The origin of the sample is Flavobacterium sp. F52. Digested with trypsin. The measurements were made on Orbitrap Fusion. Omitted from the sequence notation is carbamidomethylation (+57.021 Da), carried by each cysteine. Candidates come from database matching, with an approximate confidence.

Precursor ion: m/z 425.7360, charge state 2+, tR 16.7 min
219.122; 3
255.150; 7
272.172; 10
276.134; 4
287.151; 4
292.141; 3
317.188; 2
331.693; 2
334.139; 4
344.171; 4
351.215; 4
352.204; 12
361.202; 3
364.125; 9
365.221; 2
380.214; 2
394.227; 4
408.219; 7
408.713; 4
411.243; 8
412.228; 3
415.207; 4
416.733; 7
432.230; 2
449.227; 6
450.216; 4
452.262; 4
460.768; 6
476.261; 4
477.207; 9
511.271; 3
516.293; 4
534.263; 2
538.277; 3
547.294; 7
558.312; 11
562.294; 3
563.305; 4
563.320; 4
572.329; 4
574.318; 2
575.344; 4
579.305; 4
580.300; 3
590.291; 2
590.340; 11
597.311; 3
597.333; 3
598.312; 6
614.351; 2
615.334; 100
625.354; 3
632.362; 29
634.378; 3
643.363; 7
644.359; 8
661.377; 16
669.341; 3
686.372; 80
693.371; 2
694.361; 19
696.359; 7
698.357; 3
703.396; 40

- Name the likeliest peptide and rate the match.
  FAGFRPR
Confidence: very high

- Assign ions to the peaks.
  255.150  y2-NH3
272.172  y2
276.134  b3
352.204  y6++
411.243  y3-NH3
416.733  p-H2O++
558.312  y4-NH3
575.344  y4
579.305  b5
615.334  y5-NH3
632.362  y5
686.372  y6-NH3
703.396  y6

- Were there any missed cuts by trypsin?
  No, none.

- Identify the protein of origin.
  AsmA protein (SAMN02927916_0382, A0ABY0L7J3, Flavobacterium anhuiense), residues 857 to 863 (shared; other genes: 2).

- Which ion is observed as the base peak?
  m/z 615.334 is due to y5-NH3, that is, the last 5 residues (GFRPR), charge 1+ after loss of ammonia.